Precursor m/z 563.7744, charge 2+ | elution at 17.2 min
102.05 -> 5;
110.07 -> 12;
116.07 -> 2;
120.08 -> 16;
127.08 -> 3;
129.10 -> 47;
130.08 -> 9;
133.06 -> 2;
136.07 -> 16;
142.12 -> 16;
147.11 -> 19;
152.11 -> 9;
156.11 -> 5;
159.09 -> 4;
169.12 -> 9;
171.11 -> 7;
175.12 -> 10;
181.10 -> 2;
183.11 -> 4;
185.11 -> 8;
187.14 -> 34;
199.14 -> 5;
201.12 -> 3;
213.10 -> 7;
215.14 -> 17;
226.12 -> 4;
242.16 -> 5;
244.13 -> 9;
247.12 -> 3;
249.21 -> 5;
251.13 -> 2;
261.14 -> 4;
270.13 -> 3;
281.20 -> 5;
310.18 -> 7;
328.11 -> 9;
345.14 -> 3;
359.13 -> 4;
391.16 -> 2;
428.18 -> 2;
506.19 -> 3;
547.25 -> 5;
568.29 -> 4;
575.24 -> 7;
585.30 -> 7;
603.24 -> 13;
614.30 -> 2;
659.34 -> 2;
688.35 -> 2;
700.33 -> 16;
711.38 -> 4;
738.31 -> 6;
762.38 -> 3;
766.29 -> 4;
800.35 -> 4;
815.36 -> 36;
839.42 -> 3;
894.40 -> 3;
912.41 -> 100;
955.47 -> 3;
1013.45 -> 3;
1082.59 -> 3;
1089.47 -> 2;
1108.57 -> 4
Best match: LTPDDQFYK (99%)
Modifications: none; Elemental formula: C52H75N11O17; Mass error: +0.0 ppm; Bond coverage: 6 of 8; Precursor neutral mass: 1125.534 Da
Assignments:
120.08: immonium F
129.10: y1-H2O
136.07: immonium Y
215.14: b2
310.18: y2
328.11: int. PDD
391.16: int. DQF
506.19: int. DDQF
585.30: y4
603.24: int. PDDQF
700.33: y5
800.35: b7-NH3
815.36: y6
894.40: y7-H2O
912.41: y7
1013.45: y8

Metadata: Proteolytic enzyme: trypsin.